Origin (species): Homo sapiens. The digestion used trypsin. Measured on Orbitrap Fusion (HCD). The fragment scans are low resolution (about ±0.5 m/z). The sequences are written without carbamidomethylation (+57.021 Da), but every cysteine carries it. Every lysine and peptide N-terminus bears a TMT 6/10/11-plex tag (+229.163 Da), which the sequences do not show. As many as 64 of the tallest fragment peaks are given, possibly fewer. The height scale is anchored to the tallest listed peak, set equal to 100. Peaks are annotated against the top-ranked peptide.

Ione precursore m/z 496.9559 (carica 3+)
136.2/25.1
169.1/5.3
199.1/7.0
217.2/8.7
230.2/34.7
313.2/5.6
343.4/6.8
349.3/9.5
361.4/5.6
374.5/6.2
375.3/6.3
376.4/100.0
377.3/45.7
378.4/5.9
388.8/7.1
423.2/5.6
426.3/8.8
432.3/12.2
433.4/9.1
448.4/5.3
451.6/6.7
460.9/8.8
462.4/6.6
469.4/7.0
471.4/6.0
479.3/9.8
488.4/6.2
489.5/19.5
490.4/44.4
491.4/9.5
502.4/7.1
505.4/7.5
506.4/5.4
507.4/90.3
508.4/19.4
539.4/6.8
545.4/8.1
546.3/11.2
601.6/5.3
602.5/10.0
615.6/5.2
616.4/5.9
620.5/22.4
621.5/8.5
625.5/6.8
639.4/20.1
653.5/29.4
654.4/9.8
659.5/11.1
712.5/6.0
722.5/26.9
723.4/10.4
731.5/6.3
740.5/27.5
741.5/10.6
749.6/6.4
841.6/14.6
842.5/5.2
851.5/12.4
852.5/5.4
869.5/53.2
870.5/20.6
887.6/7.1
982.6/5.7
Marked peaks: 136.2 imm Y, 349.3 a1, 375.3 y4++, 376.4 y1, 426.3 b5-H2O++, 462.4 a2, 490.4 b2, 491.4 b2 isotope, 507.4 y2, 508.4 y2 isotope, 602.5 y3-H2O, 620.5 y3, 621.5 y3 isotope, 625.5 a3, 653.5 b3, 654.4 b3 isotope, 722.5 b4-H2O, 723.4 b4-H2O isotope, 731.5 y4-H2O, 740.5 b4, 741.5 b4 isotope, 749.6 y4, 851.5 b5-H2O, 852.5 b5-H2O isotope, 869.5 b5, 870.5 b5 isotope, 982.6 b6
Possible identities:
* FLYSELMK, probability 99%
Mods: only the fixed ones; Formula: C65[13C]8H115N11[15N]2O17S; Mass error: -0.3 ppm; Explained intensity: 62%; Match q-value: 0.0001